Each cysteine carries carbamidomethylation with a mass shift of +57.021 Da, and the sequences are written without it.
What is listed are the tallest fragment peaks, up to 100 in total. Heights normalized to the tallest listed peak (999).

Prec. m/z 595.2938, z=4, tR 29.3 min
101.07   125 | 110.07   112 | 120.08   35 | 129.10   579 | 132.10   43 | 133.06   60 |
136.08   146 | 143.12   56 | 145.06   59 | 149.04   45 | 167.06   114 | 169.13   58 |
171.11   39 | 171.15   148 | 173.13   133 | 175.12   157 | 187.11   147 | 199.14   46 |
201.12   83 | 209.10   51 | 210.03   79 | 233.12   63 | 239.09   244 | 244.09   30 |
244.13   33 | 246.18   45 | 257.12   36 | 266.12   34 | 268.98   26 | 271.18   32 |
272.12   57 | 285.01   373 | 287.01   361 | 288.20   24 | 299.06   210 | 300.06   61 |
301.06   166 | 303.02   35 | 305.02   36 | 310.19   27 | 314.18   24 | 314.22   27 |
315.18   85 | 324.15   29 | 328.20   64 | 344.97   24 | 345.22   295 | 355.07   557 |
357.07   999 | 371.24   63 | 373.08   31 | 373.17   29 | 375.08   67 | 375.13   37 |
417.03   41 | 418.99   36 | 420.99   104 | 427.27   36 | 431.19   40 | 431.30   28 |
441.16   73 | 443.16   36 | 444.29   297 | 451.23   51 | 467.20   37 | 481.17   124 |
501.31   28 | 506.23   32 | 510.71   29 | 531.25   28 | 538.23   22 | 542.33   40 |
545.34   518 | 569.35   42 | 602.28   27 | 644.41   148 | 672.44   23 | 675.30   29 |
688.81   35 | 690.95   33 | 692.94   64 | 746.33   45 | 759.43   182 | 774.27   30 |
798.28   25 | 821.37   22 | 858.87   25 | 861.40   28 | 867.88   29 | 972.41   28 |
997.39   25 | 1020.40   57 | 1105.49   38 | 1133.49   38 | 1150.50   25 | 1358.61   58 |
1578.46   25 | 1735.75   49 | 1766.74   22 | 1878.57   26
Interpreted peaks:
101.07  imm. Q
110.07  imm. H
145.06  b2+
175.12  y1+
244.13  internal SGV
266.12  internal GHA
271.18  y2-NH3+
272.12  internal GVD
288.20  y2+
328.20  y3-NH3+
345.22  y3+
427.27  y4-NH3+
444.29  y4+
467.20  b5+
510.71  b10++
538.23  b6+
545.34  y5+
644.41  y6+
675.30  b7+
688.81  b13++
746.33  b8+
759.43  y7+
858.87  b17-H2O++
867.88  b17++
1020.40  b10+
1105.49  a11+
1133.49  b11+
1358.61  b13-H2O+
ID: GSQGHAHACNLKDSGVDVTVGLR
How sure: 99%
Mods: only the fixed ones | Precursor error: -4.0 ppm | Share of listed intensity explained: 28% | Bonds covered: 15 of 22 | Protein: Ketol-acid reductoisomerase (NADP(+)) (ilvC, Q9HVA2) | Position in protein: 25-47 | Protein's organism: Pseudomonas aeruginosa | Neutral mass: 2377.146 Da | Specificity: one end was not made by the enzyme | Order not fixed by the main ion series: G1-S2, Q3-H5, C9-N10, K12-D13, S14-V16

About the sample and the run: The sample under study is from Pseudomonas aeruginosa PAO1. Recorded for this sample: strain: MPAO1; extract: in-gel protease digest. Enzyme used for proteolysis: chymotrypsin. Mass spectrometer used: Q Exactive HF.